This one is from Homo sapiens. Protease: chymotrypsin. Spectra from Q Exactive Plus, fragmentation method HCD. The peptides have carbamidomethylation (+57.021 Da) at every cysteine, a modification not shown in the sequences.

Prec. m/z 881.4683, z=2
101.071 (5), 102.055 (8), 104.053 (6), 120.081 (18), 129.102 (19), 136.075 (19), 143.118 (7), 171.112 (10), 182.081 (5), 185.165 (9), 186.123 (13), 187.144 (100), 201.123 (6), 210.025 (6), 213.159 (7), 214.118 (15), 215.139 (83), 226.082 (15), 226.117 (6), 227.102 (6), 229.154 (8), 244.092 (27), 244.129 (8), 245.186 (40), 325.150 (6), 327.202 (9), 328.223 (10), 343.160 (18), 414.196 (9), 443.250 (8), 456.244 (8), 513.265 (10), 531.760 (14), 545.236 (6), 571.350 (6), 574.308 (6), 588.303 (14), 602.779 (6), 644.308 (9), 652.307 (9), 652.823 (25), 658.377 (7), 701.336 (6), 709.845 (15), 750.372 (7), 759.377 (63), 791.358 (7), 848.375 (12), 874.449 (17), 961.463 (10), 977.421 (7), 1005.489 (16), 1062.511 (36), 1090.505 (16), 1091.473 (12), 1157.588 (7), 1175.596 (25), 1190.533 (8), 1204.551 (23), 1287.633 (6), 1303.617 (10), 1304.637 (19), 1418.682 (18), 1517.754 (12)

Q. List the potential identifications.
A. TIIDKSSEMGIENVIL (0.99)

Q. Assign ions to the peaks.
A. y2 at 245.186 | b2 at 215.139 | b3 at 328.223 | b4 at 443.250 | b5 at 571.350 | b6 at 658.377 | b8 at 874.449 | b9 at 1005.489 | b10 at 1062.511 | b10++ at 531.760 | b11 at 1175.596 | b11++ at 588.303 | b12 at 1304.637 | b12++ at 652.823 | b13 at 1418.682 | b13++ at 709.845 | b14 at 1517.754 | b14++ at 759.377 | b11-H2O at 1157.588 | b12-NH3++ at 644.308 | b13-NH3++ at 701.336 | b14-H2O++ at 750.372 | a2 at 187.144 | GI-CO internal at 143.118 | GI internal at 171.112 | VI-CO internal at 185.165 | NV-CO internal at 186.123 | VI internal at 213.159 | NV internal at 214.118 | EN-H2O internal at 226.082 | EN internal at 244.092 | DK internal at 244.129 | ENV-H2O internal at 325.150 | NVI internal at 327.202 | ENV internal at 343.160 | GIEN internal at 414.196 | IENV internal at 456.244 | Imm-E at 102.055 | Imm-M at 104.053